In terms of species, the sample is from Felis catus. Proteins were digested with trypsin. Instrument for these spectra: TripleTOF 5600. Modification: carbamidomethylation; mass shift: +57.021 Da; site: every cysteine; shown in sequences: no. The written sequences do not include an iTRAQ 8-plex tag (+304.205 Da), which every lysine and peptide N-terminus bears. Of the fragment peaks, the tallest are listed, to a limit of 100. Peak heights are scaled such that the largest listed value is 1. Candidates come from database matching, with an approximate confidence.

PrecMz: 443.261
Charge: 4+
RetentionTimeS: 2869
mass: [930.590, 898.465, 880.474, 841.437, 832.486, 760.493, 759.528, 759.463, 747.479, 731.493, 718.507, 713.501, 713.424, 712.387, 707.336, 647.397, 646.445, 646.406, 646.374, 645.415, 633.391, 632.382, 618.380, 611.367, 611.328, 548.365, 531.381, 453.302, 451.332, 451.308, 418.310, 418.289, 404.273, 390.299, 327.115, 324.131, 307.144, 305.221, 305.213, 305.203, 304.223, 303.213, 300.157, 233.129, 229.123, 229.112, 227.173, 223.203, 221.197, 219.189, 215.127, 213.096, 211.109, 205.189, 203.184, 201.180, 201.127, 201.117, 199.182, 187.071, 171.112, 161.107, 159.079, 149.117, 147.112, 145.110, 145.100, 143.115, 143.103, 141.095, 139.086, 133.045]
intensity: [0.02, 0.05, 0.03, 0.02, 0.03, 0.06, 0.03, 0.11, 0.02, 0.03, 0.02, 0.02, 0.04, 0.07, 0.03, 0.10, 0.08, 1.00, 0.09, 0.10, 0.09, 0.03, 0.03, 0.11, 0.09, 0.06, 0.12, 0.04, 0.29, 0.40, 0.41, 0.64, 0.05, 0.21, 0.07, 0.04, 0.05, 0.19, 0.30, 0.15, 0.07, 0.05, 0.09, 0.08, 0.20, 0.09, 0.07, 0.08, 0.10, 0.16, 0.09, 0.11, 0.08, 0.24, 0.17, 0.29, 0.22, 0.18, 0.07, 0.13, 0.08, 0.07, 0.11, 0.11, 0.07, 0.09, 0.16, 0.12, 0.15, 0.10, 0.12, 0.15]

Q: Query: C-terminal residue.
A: K = lysine.

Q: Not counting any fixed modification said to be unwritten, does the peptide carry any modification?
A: Nope.

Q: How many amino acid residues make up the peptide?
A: Length: 10 residues.

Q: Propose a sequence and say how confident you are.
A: ILDILGETCK, 99%

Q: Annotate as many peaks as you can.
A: 300.157 is LGE internal, 305.213 is whole tag, 390.299 is a1, 418.289 is b1, 531.381 is b2, 611.328 is y8-H2O++, 646.406 is b3, 712.387 is y3, 841.437 is y4, 898.465 is y5